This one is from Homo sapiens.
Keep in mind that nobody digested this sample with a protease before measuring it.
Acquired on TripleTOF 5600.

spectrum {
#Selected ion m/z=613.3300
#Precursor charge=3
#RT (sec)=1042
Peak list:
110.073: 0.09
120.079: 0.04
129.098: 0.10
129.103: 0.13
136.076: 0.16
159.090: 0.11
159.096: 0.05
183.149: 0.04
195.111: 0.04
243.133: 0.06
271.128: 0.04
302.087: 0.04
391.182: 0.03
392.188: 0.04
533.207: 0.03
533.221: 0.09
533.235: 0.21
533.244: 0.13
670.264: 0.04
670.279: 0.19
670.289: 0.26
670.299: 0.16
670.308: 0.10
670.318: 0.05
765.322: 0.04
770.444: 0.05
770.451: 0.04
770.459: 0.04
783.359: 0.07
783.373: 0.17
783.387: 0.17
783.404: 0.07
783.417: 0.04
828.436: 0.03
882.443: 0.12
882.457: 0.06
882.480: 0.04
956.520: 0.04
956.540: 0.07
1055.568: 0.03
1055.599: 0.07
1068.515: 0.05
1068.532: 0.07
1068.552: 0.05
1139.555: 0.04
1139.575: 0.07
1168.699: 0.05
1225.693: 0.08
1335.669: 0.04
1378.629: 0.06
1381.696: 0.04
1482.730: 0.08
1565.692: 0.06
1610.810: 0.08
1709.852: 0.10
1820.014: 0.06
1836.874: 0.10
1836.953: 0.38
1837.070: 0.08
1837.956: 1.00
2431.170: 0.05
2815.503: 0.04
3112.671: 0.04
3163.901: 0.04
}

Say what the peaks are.
533.235 = y5, 670.289 = y6 +H, 783.373 = y7 +I, 392.188 = y7++, 882.443 = y8 +V, 1068.515 = y9 +W, 1139.555 = y10 +A, 1381.696 = y12 +LE, 1482.730 = y13 +T, 1610.810 = y14 +Q, 1709.852 = y15 +V, 770.444 = b7, 956.520 = b8 +W, 1055.599 = b9 +V, 1168.699 = b10 +I, 1837.956 = precursor, 110.073 = immonium H, 159.090 = immonium W

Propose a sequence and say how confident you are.
KVQTLEAWVIHGGRED [confident]

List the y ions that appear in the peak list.
y5, y6, y7, y8, y9, y10, y12, y13, y14 and y15.

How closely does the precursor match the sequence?
Compared with the calculated m/z (613.3234), the error amounts to +10.8 ppm.

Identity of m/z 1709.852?
Ion: y15. m/z: 1709.852. Corresponds to the last 15 residues (VQTLEAWVIHGGRED), charge 1+.